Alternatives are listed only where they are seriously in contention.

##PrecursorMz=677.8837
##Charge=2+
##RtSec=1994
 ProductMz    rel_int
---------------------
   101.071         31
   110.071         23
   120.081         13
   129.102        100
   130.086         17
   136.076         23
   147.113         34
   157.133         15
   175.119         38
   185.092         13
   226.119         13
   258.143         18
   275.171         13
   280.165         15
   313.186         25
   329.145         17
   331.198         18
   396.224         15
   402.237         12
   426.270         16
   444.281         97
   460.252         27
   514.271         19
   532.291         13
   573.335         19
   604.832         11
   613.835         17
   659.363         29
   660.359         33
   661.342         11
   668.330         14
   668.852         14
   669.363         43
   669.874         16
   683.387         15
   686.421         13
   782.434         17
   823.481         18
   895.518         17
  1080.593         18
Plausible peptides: {"KFQQHILGQQK": "99%"}
Mods: none | Chemical formula: C61H99N19O16 | Monoisotopic mass: 1353.7517 Da | Explained intensity: 52% | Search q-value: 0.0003 | Protein match: Serine/threonine-protein kinase TAO2 (TAOK2, Q9UL54) | Residues: 563-573 | Species: Homo sapiens | Precursor neutral mass: 1353.753 Da | Residues the ladder does not order: F2-Q4, G8-Q9
Fragment annotation:
- imm. Q, 101.071
- imm. H, 110.071
- imm. F, 120.081
- y1-H2O, 129.102
- y1-NH3, 130.086
- y1, 147.113
- y2-NH3, 258.143
- y2, 275.171
- y4, 460.252
- b4-H2O, 514.271
- b4, 532.291
- y5, 573.335
- b10 2+, 604.832
- y10 2+, 613.835
- precursor-NH3 2+, 669.363
- y6, 686.421
- b6, 782.434
- y7, 823.481
- b7, 895.518
- b9, 1080.593

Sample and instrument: The sample was prepared from Homo sapiens. Recorded for this sample: strain: HSkMC; material: skeletal muscle cells; genotype: overexpression of Flag-tagged cFeimin; treatment: adenoviral infection; bait Flag-cFeimin; time: 48 h differentiation; extract: anti-Flag (DYKDDDK) agarose pull-down; fraction: gel region 75-150 kDa. The proteins underwent trypsin digestion. Precursors were fragmented using HCD; instrument: Orbitrap Fusion.